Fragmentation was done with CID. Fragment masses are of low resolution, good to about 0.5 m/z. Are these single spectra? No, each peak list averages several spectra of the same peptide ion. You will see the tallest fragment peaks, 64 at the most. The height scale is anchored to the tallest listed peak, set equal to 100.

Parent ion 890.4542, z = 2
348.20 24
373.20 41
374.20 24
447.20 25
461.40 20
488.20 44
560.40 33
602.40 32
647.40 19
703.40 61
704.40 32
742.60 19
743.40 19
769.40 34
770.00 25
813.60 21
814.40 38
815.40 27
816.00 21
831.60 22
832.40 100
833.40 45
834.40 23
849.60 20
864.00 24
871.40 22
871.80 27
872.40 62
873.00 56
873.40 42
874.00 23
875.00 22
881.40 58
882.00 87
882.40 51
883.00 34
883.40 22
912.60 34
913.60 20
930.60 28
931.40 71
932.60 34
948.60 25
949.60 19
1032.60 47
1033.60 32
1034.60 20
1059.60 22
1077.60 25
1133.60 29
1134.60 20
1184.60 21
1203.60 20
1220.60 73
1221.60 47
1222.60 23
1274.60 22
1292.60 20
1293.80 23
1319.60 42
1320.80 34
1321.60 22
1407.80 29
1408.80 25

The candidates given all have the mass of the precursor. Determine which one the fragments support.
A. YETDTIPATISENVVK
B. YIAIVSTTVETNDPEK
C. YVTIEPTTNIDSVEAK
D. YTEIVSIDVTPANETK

Option B.

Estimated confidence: firm
Marked peaks: {"b3": 348.20, "y3": 373.20, "b4": 461.40, "y4": 488.20, "b5": 560.40, "y5": 602.40, "b6": 647.40, "y6": 703.40, "y6 isotope": 704.40, "b8-H2O": 831.60, "y7": 832.40, "y7 isotope": 833.40, "b8": 849.60, "parent-H2O++": 881.40, "b9-H2O": 930.60, "y8": 931.40, "y8 isotope": 932.60, "b9": 948.60, "b9 isotope": 949.60, "y9": 1032.60, "y9 isotope": 1033.60, "b10-H2O": 1059.60, "b10": 1077.60, "y10": 1133.60, "y10 isotope": 1134.60, "y11-NH3": 1203.60, "y11": 1220.60, "y11 isotope": 1221.60, "b12-H2O": 1274.60, "b12": 1292.60, "y12": 1319.60, "b13": 1407.80, "b13 isotope": 1408.80}